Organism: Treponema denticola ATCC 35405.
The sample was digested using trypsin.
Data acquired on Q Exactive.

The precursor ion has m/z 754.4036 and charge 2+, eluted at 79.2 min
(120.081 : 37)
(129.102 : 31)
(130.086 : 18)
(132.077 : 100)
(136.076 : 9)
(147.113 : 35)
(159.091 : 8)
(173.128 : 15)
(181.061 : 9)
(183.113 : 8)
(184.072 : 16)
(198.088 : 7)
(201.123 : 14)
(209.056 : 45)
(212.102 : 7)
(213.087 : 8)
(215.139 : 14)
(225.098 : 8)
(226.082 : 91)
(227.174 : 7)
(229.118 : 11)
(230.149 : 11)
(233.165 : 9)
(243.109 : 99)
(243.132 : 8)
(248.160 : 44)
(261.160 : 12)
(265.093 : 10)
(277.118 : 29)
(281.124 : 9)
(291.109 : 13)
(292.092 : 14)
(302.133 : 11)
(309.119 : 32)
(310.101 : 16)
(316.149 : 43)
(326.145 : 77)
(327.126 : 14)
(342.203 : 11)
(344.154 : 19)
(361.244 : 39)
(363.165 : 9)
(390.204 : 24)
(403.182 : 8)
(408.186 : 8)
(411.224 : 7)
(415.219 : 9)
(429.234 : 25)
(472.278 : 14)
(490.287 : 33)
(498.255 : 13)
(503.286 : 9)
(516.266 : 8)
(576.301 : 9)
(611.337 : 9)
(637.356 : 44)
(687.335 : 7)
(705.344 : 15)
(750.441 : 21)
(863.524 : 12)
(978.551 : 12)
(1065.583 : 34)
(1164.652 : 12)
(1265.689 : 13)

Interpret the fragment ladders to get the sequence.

Converting the precursor at m/z 754.4036 (2+) to neutral mass gives 1506.793 Da.

Stepping through the y ions from the C-terminus, beginning from water plus a proton (19.018):
y1 147.113: +128.095 = K
y2 248.160: +101.047 = T
y3 361.244: +113.084 = L/I
y4 490.287: +129.043 = E
y5 637.356: +147.069 = F
y6 750.441: +113.085 = L/I
y7 863.524: +113.083 = L/I
y8 978.551: +115.027 = D
y9 1065.583: +87.032 = S
y10 1164.652: +99.069 = V
y11 1265.689: +101.037 = T
Difference between MH+ and the last y ion: 242.11 = perhaps E + L/I, or N + Q (order unknown)

Start at 1.007 (a proton) and follow the b series from the N-terminus:
b2 243.109: +242.102 = perhaps N + Q (order unknown)
b3 344.154: +101.045 = T

What the steps support is <gap 242.102>TVSDLLFELTK; they leave the rest open. Any L could be I.

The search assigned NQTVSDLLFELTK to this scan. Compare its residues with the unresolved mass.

- NQ: calculated 242.102, observed 242.102
Its calculated mass is 1506.793 Da, and the precursor gives 1506.793.

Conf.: firm, 99%
Annotation: {"F immonium": 120.081, "y1-H2O": 129.102, "y1-NH3": 130.086, "y1": 147.113, "internal-TV-CO": 173.128, "internal-TV-H2O": 183.113, "internal-TV": 201.123, "internal-LT": 215.139, "b2-H2O": 225.098, "b2-NH3": 226.082, "internal-LL": 227.174, "internal-DL": 229.118, "y2-H2O": 230.149, "internal-LF-CO": 233.165, "b2": 243.109, "internal-EL": 243.132, "y2": 248.160, "internal-LF": 261.160, "internal-FE": 277.118, "internal-VSD": 302.133, "internal-SDL": 316.149, "b3-H2O": 326.145, "b3-NH3": 327.126, "internal-DLL": 342.203, "b3": 344.154, "y3": 361.244, "internal-LFE": 390.204, "internal-TVSD": 403.182, "internal-VSDL": 415.219, "internal-SDLL": 429.234, "y4-H2O": 472.278, "y4": 490.287, "internal-LLFE": 503.286, "y5": 637.356, "y6": 750.441, "y7": 863.524, "y8": 978.551, "y9": 1065.583, "y10": 1164.652, "y11": 1265.689}